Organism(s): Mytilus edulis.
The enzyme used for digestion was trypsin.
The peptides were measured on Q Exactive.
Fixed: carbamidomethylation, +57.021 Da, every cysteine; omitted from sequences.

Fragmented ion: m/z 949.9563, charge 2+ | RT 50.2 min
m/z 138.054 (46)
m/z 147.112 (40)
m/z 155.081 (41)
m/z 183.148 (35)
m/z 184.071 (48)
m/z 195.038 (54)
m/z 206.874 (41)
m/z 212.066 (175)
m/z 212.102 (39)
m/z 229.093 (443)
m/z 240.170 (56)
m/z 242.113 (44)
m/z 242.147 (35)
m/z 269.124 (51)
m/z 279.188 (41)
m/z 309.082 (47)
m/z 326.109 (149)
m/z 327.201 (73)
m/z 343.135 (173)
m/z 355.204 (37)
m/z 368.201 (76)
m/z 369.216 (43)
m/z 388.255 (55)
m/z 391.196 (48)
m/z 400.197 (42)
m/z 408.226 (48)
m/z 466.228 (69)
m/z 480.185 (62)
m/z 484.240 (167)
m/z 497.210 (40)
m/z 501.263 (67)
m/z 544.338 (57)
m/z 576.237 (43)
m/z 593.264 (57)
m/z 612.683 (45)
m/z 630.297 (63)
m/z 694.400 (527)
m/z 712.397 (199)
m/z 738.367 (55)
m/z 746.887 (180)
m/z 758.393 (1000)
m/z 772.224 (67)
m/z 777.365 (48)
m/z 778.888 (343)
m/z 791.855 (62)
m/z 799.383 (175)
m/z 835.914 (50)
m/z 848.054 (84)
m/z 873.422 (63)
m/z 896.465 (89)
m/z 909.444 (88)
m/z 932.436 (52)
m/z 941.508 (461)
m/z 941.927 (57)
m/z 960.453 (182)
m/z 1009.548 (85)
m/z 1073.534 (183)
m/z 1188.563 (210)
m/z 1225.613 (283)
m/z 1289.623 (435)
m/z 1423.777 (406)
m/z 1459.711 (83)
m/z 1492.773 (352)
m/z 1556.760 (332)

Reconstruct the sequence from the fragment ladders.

The 2+ precursor at m/z 949.9563 corresponds to a neutral mass of 1897.898 Da.

Stepping through the y ions from the C-terminus, beginning from water plus a proton (19.018):
y1 147.112: +128.094 = K
y3 391.196: +244.084 = tentatively D + E, or M(+15.99) + P, order unknown
y 758.393: +367.197 = a gap, left open
y 873.422: +115.029 = D
y 960.453: +87.031 = S
y 1073.534: +113.081 = L/I
y 1188.563: +115.029 = D
y 1289.623: +101.060 = T
y 1459.711: +170.088 = tentatively A + V, or G + L/I, order unknown
y 1556.760: +97.049 = P
Delta (MH+ - last y): 342.15 = a gap, left open

b series, N-terminal residue first, counted from a proton (1.007):
b2 229.093: +228.086 = tentatively M + P, or N + N, order unknown
b3 343.135: +114.042 = N
b5 497.210: +154.075 = tentatively G + P, order unknown

The complement of y 1459.711 lies 57.01 from b 497.210: G
The complement of y 1289.623 lies 113.08 from b 497.210: L/I

So far the sequence reads <228.086>NPGLTDLSD<367.197><244.084>K, with masses in place of the unread parts. Leu and Ile weigh the same, so both are written L.

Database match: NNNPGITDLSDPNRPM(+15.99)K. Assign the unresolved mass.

NN accounts for the 228.086 gap (calc. 228.086).
PNR accounts for the 367.197 gap (calc. 367.197).
PM(+15.99) accounts for the 244.084 gap (calc. 244.088).
Whole peptide: calculated 1897.895 Da, measured 1897.898.

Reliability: 99%
Assignments: 147.112: y1 | 391.196: y3 | 758.393: y6 | 873.422: y7 | 960.453: y8 | 1073.534: y9 | 1188.563: y10 | 1289.623: y11 | 1459.711: y13 | 1556.760: y14 | 778.888: y14^2 | 835.914: y15^2 | 229.093: b2 | 343.135: b3 | 497.210: b5 | 327.201: y3-CH4SO | 694.400: y6-CH4SO | 1225.613: y11-CH4SO | 1492.773: y14-CH4SO | 746.887: y14-CH4SO^2 | 212.066: b2-NH3 | 326.109: b3-NH3 | 480.185: b5-NH3 | 593.264: b6-NH3 | 155.081: int(PG) | 212.102: int(NP) | 269.124: int(NPG) | 368.201: int(PNR) | 484.240: int(PGITD)